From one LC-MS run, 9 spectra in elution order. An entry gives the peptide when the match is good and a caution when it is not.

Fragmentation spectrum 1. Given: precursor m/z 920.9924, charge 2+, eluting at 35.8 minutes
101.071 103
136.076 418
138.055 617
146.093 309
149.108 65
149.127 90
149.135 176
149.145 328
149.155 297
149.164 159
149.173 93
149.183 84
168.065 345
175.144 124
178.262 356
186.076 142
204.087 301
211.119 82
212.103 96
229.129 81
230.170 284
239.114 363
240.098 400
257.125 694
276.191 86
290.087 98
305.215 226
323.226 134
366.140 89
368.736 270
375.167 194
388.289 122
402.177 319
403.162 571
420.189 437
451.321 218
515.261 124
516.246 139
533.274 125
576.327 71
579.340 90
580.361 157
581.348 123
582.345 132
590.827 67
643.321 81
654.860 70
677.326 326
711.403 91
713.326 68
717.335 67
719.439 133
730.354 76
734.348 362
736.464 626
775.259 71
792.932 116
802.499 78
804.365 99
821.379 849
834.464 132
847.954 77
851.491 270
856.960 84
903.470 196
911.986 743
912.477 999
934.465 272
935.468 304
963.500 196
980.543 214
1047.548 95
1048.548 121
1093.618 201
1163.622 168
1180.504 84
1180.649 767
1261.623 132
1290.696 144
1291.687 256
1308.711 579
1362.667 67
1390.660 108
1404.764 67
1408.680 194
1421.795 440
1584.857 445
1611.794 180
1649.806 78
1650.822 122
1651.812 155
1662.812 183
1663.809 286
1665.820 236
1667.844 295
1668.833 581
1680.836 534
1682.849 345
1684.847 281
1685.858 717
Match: QQYLQSIEDREK(tmtpro)
Conf.: 0.99
Modified residues: a TMTpro tag on K12
Chemical formula: C73[13C]7H130N20[15N]2O27
Cleavages seen: 11 of 11
Order taken from the database: none
What each peak is: a1 101.071 | imm. Y 136.076 | a2 229.129 | b2-H2O 239.114 | b2-NH3 240.098 | b2 257.125 | whole tag 305.215 | b3-H2O 402.177 | b3-NH3 403.162 | b3 420.189 | y1 451.321 | b4-H2O 515.261 | b4-NH3 516.246 | b4 533.274 | y2 580.361 | y7²⁺ 590.827 | b5-H2O 643.321 | y8²⁺ 654.860 | y9²⁺ 711.403 | y3-NH3 719.439 | b6-H2O 730.354 | y3 736.464 | y10²⁺ 792.932 | y4-NH3 834.464 | y11-H2O²⁺ 847.954 | y4 851.491 | y11²⁺ 856.960 | prec-H2O²⁺ 911.986 | prec-NH3²⁺ 912.477 | y5-NH3 963.500 | y5 980.543 | y6 1093.618 | y7-NH3 1163.622 | y7 1180.649 | b10 1261.623 | y8-H2O 1290.696 | y8-NH3 1291.687 | y8 1308.711 | a11 1362.667 | b11 1390.660 | y9-NH3 1404.764 | y9 1421.795 | y10 1584.857

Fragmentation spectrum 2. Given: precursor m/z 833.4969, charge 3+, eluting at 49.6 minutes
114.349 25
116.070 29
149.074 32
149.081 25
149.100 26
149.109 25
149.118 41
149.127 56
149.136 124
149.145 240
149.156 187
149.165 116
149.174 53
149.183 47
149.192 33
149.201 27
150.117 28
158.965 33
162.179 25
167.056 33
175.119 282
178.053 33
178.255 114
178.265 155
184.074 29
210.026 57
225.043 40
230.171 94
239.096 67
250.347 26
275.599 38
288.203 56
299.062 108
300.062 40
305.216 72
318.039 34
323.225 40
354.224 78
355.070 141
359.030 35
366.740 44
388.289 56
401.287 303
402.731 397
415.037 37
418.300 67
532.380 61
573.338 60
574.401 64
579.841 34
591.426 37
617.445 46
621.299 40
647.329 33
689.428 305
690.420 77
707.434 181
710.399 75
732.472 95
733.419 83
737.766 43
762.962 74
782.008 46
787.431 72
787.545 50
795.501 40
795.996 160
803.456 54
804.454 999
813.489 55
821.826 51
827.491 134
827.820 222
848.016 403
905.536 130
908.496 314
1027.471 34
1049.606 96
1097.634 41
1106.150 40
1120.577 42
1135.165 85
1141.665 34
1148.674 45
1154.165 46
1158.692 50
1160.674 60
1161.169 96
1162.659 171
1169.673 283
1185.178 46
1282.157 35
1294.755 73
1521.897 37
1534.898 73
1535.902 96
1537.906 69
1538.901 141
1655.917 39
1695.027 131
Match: (tmtpro)-LRDN(deam)GLLAK(tmtpro)PTHGDIIR
Conf.: 0.99
Modified residues: a TMTpro tag on the N-terminus, deamidation on N4 and a TMTpro tag on K9
Chemical formula: C98[13C]14H190N28[15N]4O31
Cleavages seen: 12 of 16
Order taken from the database: G5-L6, L7-A8, P10-T11, G13-D14
What each peak is: y1 175.119 | y2 288.203 | whole tag 305.216 | y3 401.287 | b4²⁺ 402.731 | b1 418.300 | y5 573.338 | b2 574.401 | b8²⁺ 579.841 | internal PTHGDI 621.299 | b3 689.428 | y6 710.399 | y11²⁺ 762.962 | b4-NH3 787.431 | b9²⁺ 795.996 | b4 804.454 | prec-H2O³⁺ 827.491 | prec-NH3³⁺ 827.820 | y13²⁺ 848.016 | y14²⁺ 905.536 | y8 908.496 | b14²⁺ 1049.606 | b15-NH3²⁺ 1097.634 | b15²⁺ 1106.150 | b8-NH3 1141.665 | b16-NH3²⁺ 1154.165 | b8 1158.692 | y13 1695.027

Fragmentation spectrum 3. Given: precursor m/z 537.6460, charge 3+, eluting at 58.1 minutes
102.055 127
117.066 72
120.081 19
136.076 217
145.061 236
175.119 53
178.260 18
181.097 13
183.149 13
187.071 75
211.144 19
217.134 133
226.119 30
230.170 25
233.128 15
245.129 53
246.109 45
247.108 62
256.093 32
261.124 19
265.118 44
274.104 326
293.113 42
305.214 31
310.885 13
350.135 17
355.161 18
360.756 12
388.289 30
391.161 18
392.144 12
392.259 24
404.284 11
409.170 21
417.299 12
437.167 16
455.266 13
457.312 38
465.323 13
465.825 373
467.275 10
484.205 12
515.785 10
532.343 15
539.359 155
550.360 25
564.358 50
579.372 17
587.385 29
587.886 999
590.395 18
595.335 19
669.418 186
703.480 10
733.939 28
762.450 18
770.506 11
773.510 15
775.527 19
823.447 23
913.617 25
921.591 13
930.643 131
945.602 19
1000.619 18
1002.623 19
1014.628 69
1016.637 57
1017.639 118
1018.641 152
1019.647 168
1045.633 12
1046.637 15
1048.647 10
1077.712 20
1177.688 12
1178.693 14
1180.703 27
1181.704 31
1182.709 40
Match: SGEYPFPLIK(tmtpro)R
Conf.: 0.99
Modified residues: a TMTpro tag on K10
Chemical formula: C70[13C]7H120N16[15N]2O19
Cleavages seen: 9 of 10
Order taken from the database: I9-K10
What each peak is: imm. E 102.055 | a2 117.066 | imm. F 120.081 | imm. Y 136.076 | b2 145.061 | y1 175.119 | internal PL-CO 183.149 | internal GE 187.071 | internal PL 211.144 | internal PF-CO 217.134 | internal YP-CO 233.128 | internal PF 245.129 | a3 246.109 | b3-H2O 256.093 | internal YP 261.124 | internal EY-CO 265.118 | b3 274.104 | internal EY 293.113 | whole tag 305.214 | internal GEY 350.135 | y3²⁺ 360.756 | a4 409.170 | y4²⁺ 417.299 | b4 437.167 | internal PFPL 455.266 | y5-NH3²⁺ 457.312 | y5²⁺ 465.825 | y6²⁺ 539.359 | y7-NH3²⁺ 579.372 | y7²⁺ 587.886 | y2-NH3 590.395 | y8²⁺ 669.418 | y3-NH3 703.480 | y9²⁺ 733.939 | y10²⁺ 762.450 | y5-NH3 913.617 | y5 930.643 | y6 1077.712

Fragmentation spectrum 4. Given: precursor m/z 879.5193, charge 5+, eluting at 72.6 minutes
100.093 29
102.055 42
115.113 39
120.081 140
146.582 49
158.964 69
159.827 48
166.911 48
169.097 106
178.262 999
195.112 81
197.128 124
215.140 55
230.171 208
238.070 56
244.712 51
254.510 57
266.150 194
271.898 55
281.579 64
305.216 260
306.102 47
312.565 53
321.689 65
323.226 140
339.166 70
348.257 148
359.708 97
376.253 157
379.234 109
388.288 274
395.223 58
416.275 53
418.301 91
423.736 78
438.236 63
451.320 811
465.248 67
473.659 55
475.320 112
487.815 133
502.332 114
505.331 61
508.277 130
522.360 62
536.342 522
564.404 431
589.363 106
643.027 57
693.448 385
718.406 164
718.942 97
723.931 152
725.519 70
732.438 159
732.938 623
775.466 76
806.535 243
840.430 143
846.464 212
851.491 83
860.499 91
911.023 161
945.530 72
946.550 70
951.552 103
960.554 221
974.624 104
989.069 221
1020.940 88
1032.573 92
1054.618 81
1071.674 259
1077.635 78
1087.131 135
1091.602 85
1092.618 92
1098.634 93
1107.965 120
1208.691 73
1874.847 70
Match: (tmtpro)-AVNEAGVSK(tmtpro)PSATVGPVIVK(tmtpro)DQTC(cam)PPAIELK(tmtpro) isolated at M+1
Conf.: 0.85
Modified residues: a TMTpro tag on the N-terminus, a TMTpro tag on K9, a TMTpro tag on K20, carbamidomethylation on C24 and a TMTpro tag on K31
Chemical formula: C171[13C]28H335N41[15N]8O57S
Cleavages seen: 21 of 30
Order taken from the database: A5-G6, P10-A12, P16-V17, I18-Q22, P26-A27
What each peak is: imm. E 102.055 | internal PA 169.097 | internal PP 195.112 | internal PV 197.128 | internal PPA 266.150 | whole tag 305.216 | a1 348.257 | b1 376.253 | internal PPAI 379.234 | y1 451.320 | b2 475.320 | y6²⁺ 487.815 | internal PPAIE 508.277 | y7²⁺ 536.342 | y2 564.404 | b3 589.363 | y3 693.448 | b4 718.406 | b9-H2O²⁺ 723.931 | b9²⁺ 732.938 | internal VK(tmtpro)DQ 775.466 | y4 806.535 | b6 846.464 | b12-H2O²⁺ 851.491 | b12²⁺ 860.499 | b13²⁺ 911.023 | b7 945.530 | b14-H2O²⁺ 951.552 | b14²⁺ 960.554 | y6 974.624 | b15²⁺ 989.069 | b22³⁺ 1020.940 | b8 1032.573 | b23³⁺ 1054.618 | y7 1071.674 | b17²⁺ 1087.131 | b24³⁺ 1107.965

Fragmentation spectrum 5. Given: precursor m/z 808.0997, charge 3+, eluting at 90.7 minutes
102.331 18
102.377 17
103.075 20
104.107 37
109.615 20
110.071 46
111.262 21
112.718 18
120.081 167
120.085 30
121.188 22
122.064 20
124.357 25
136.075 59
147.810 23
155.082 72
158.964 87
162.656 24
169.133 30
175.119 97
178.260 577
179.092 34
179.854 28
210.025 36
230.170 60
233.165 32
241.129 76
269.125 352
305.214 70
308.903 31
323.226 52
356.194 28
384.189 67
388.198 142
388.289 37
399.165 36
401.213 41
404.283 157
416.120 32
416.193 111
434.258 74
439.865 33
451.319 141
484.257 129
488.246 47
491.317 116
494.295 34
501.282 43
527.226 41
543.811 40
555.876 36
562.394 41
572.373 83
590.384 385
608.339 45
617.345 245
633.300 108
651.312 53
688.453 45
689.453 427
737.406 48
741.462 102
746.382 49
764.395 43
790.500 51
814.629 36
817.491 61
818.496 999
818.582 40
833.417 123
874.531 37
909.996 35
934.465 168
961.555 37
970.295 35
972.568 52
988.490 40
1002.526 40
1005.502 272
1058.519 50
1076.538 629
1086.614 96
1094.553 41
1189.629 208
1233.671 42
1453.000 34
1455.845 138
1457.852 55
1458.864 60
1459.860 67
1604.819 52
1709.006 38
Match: (tmtpro)-VSVVEPGNFIAATS(-h2o)LYSPER
Conf.: 0.85
Modified residues: a TMTpro tag on the N-terminus and dehydration on S14
Chemical formula: C104[13C]7H173N25[15N]2O33
Cleavages seen: 17 of 19
Order taken from the database: P6-G7, P18-E19
What each peak is: imm. F 120.081 | imm. Y 136.075 | internal PG 155.082 | y1 175.119 | internal PGN 269.125 | whole tag 305.214 | y3-NH3 384.189 | y3 401.213 | b1 404.283 | internal PGNF 416.193 | y4 488.246 | b2 491.317 | a3 562.394 | b3-H2O 572.373 | b3 590.384 | y5-H2O 633.300 | y5 651.312 | b4 689.453 | y6-H2O 746.382 | y6 764.395 | a5 790.500 | b5 818.496 | y7 833.417 | y8 934.465 | b7 972.568 | y9 1005.502 | y10-H2O 1058.519 | y10 1076.538 | b8 1086.614 | y11 1189.629 | b9 1233.671 | y15 1604.819

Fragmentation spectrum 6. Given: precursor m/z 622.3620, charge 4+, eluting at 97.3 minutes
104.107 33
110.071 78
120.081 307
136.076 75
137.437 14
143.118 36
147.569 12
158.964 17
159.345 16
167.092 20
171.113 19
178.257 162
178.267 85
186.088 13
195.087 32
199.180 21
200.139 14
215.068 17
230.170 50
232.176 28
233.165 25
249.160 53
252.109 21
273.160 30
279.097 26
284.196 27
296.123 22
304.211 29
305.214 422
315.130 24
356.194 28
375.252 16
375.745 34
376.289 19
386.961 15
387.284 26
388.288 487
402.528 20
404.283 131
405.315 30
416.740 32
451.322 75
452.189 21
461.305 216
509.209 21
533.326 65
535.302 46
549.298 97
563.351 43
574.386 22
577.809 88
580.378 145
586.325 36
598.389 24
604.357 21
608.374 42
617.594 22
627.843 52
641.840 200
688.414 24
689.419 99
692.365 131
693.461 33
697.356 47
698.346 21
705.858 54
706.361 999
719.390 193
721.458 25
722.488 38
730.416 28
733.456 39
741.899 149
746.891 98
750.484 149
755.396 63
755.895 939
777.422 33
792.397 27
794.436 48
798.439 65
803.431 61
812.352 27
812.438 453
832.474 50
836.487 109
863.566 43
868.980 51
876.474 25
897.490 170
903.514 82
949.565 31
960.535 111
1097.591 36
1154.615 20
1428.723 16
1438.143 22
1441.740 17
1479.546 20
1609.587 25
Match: none found

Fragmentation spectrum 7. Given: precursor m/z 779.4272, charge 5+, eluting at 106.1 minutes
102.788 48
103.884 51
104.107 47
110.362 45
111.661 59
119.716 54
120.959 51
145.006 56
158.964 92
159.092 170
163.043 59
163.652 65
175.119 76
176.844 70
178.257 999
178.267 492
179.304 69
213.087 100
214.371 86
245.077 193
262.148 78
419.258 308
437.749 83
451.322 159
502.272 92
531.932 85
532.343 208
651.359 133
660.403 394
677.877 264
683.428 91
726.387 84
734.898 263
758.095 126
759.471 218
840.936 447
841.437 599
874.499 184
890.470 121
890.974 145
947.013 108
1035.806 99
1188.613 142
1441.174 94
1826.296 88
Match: (tmtpro)-NIQVDEANLLTWQGLIVPDNPPYDK(tmtpro)GAFR isolated at M+1
Conf.: 0.90
Modified residues: a TMTpro tag on the N-terminus and a TMTpro tag on K25
Chemical formula: C165[13C]14H277N41[15N]4O51
Cleavages seen: 12 of 28
Order taken from the database: E6-N8, L9-L15, P18-D19, P21-F28
What each peak is: imm. W 159.092 | y1 175.119 | b1 419.258 | b2 532.343 | b3 660.403 | y9²⁺ 677.877 | y10-NH3²⁺ 726.387 | y10²⁺ 734.898 | b4 759.471 | y12²⁺ 840.936 | y12²⁺ iso1 841.437 | b5 874.499 | y13²⁺ 890.470 | y13²⁺ iso1 890.974 | y14²⁺ 947.013 | b8 1188.613

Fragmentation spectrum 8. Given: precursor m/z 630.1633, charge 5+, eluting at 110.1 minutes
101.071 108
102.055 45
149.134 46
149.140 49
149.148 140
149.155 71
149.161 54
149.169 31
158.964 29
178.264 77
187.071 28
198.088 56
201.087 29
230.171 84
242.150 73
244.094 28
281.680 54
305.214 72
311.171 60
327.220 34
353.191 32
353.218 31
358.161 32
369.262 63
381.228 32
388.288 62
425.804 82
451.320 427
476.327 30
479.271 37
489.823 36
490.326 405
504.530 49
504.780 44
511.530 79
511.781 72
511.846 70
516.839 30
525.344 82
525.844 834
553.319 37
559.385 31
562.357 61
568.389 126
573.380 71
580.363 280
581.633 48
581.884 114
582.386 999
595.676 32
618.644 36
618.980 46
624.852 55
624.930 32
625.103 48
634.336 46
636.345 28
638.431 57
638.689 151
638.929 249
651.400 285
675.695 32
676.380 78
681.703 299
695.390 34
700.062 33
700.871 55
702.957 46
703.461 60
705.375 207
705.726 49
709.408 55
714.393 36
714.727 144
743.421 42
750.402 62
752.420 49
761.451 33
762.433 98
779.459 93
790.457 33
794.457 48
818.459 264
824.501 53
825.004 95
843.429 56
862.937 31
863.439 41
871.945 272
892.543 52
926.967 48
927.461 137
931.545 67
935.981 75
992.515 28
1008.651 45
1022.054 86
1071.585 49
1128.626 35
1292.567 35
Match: (tmtpro)-K(tmtpro)LEALLQGGEVEEVILQAEK(tmtpro) + a calcium ion in place of two protons (+37.947 Da) (site open)
Conf.: 0.90
What each peak is: imm. Q 101.071 | imm. E 102.055 | internal GE 187.071 | internal EA 201.087 | internal LQ 242.150 | internal GGE 244.094 | y2-H2O²⁺ 281.680 | whole tag 305.214 | internal EVE 358.161 | b1²⁺ 369.262 | y4-H2O²⁺ 381.228 | b2²⁺ 425.804 | y1 451.320 | b3²⁺ 490.326 | b4-H2O²⁺ 516.839 | b4²⁺ 525.844 | y2-H2O 562.357 | b5-H2O²⁺ 573.380 | y2 580.363 | b5²⁺ 582.386 | y8²⁺ 636.345 | b6²⁺ 638.929 | y3 651.400 | y9²⁺ 700.871 | b7²⁺ 702.957 | b7²⁺ iso1 703.461 | y10²⁺ 750.402 | y4-H2O 761.451 | y4-NH3 762.433 | y4 779.459 | b10²⁺ 824.501 | b10²⁺ iso1 825.004 | y12²⁺ 843.429 | y13-H2O²⁺ 862.937 | y13-NH3²⁺ 863.439 | y13²⁺ 871.945 | y5 892.543 | y14-H2O²⁺ 926.967 | y14-NH3²⁺ 927.461 | y14²⁺ 935.981 | y15²⁺ 992.515 | b13²⁺ 1022.054 | b14²⁺ 1071.585

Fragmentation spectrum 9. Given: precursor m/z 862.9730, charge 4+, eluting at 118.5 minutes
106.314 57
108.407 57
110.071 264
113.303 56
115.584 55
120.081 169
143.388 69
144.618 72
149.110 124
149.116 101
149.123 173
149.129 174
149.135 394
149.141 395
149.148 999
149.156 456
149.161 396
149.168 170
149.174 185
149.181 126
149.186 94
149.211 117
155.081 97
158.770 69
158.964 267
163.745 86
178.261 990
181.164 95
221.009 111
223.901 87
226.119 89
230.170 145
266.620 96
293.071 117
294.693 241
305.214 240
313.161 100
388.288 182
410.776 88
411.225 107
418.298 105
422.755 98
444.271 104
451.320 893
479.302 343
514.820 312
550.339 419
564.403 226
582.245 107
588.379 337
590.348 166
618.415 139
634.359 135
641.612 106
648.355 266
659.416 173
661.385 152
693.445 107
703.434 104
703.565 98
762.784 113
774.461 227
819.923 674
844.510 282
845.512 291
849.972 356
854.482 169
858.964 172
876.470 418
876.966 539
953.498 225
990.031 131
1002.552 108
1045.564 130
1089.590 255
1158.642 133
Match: (tmtpro)-LISPELAAMIQVDPLAEQGGTGVC(cam)ELK(tmtpro) isolated at M+1
Conf.: 0.40
Other possibilities: (tmtpro)-LISPELAAMIQ(deam)VDPLAEQGGTGVC(cam)ELK(tmtpro) (0.10); (tmtpro)-LISPELAAMIQVDPLAEQ(deam)GGTGVC(cam)ELK(tmtpro) (0.10)
A deamidated peptide is hard to tell from a heavier isotope of the unmodified one.
What each peak is, assuming the first: whole tag 305.214 | b1 418.298 | y1 451.320 | y2 564.403 | b3 618.415 | y3 693.445 | b5 844.510 | b5 iso1 845.512

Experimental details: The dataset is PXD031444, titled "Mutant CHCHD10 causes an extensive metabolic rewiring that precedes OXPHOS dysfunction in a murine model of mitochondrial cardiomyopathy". Organism(s): Mus musculus. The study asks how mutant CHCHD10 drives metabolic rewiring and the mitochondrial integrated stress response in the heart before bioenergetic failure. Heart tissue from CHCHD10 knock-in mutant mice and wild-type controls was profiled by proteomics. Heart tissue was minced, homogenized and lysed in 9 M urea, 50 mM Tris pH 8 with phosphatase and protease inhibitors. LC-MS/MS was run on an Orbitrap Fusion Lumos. The digest was prepared with trypsin. Mass spectrometer: Orbitrap Fusion Lumos. Fragmentation method: HCD.